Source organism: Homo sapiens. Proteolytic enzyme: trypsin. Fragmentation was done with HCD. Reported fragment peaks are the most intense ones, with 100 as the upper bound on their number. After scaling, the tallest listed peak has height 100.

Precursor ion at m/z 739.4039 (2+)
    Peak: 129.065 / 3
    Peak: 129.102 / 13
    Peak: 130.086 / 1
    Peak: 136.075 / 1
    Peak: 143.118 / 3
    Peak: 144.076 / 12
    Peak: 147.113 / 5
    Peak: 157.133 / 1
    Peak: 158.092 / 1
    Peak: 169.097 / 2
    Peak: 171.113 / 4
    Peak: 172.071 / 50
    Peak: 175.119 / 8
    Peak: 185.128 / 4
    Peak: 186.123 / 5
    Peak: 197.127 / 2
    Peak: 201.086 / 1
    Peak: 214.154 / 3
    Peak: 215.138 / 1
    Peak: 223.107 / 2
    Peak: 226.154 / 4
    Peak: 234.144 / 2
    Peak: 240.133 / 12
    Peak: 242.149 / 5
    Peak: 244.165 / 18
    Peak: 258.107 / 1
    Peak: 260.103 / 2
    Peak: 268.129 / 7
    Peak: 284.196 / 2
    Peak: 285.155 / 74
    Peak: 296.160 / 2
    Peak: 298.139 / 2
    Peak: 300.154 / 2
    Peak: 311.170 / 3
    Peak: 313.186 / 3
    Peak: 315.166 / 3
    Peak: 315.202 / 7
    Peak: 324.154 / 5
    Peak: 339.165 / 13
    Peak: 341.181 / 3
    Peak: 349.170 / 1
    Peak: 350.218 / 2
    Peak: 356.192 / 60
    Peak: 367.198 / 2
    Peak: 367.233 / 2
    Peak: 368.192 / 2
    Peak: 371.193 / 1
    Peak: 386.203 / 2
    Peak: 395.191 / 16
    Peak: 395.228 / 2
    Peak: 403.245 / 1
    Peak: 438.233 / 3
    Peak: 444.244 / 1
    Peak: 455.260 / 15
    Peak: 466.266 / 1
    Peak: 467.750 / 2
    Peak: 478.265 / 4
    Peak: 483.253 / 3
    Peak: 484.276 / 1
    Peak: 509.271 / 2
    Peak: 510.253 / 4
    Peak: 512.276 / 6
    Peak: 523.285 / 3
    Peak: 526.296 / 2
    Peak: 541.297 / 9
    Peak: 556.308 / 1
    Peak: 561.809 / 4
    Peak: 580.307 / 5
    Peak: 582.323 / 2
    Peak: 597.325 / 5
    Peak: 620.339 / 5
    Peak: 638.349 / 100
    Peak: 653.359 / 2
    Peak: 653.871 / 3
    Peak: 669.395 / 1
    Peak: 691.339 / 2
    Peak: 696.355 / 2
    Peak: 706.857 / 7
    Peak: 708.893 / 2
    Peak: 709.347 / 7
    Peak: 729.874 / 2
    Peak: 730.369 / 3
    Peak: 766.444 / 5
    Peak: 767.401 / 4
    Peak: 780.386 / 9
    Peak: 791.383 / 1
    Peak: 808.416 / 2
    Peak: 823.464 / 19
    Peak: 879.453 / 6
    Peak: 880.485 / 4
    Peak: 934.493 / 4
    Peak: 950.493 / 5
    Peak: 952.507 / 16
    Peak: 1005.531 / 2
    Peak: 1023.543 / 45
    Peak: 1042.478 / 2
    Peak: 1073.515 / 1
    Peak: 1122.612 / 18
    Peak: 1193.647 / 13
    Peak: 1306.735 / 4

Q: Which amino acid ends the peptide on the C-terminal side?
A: It is lysine (K).

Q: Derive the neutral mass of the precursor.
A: From (m/z − 1.00728) × 2 we get 1476.793 Da.

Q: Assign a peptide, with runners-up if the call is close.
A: [Carbamyl]-QLAVAEGKPPEAPK [firm, 99%]

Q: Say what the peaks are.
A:
129.102 y1-H2O
130.086 y1-NH3
143.118 int. AV-CO
144.076 a1
147.113 y1
157.133 int. LA-CO
169.097 int. AP
171.113 int. AV
172.071 b1
185.128 int. LA
186.123 int. GK
201.086 int. AE
226.154 y2-H2O
242.149 int. AVA
244.165 y2
258.107 int. AEG
268.129 b2-NH3
284.196 int. LAV
285.155 b2
298.139 int. PEA
300.154 int. VAE
315.166 int. EGK
315.202 y3
324.154 int. PPE
339.165 b3-NH3
356.192 b3
371.193 int. AVAE
386.203 int. AEGK
395.191 int. PPEA
438.233 b4-NH3
444.244 y4
455.260 b4
467.750 y9-H2O++
509.271 b5-NH3
512.276 y10++
523.285 y5-H2O
526.296 b5
541.297 y5
561.809 y11++
597.325 y12++
620.339 y6-H2O
638.349 y6
653.871 y13++
766.444 y7
823.464 y8
934.493 y9-H2O
952.507 y9
1005.531 y10-H2O
1023.543 y10
1122.612 y11
1193.647 y12
1306.735 y13

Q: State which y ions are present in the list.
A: y1, y2, y3, y4, y5, y6, y7, y8, y9, y10, y11, y12 and y13.

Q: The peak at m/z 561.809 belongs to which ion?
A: The peak at m/z 561.809 is y11++: the last 11 residues (VAEGKPPEAPK), charge 2+.